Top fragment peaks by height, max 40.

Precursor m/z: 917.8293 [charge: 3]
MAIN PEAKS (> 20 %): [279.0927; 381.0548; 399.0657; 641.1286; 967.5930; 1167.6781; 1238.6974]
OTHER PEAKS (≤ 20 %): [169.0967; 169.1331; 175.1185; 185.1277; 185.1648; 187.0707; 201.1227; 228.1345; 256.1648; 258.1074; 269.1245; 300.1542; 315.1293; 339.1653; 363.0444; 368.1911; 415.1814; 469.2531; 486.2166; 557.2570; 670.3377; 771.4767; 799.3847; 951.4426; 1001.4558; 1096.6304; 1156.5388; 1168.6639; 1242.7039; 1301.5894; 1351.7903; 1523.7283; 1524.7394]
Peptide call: ADLDAALEAMTAAGVLAAEPVALRIEAV (high)
Modified residues: none; Error: +5.0 ppm; Matched intensity: 38%; Cleavages seen: 15 of 27; Protein match: Homoserine dehydrogenase (hom, Q5LSN3); Species: Ruegeria pomeroyi; Order taken from the database: A1-D2, A9-M10, T11-G14, P20-V21, A22-V28
Assigned peaks: 187.0707 b2 | 228.1345 int AGV | 256.1648 int AAL | 258.1074 int DAA | 300.1542 b3 | 415.1814 b4 | 486.2166 b5 | 557.2570 b6 | 670.3377 b7 | 771.4767 y7 | 799.3847 b8 | 967.5930 y9 | 1001.4558 b10 | 1096.6304 y10 | 1167.6781 y11 | 1238.6974 y12 | 1301.5894 b14 | 1351.7903 y13

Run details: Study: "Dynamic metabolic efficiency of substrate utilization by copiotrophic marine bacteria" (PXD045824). Species listed for the study: Alteromonas macleodii and Ruegeria pomeroyi DSS-3. Sample details: strain: DSS-3; material: cells; medium: glucose + acetate. Digestion of the proteins employed trypsin. Spectra from Orbitrap Fusion.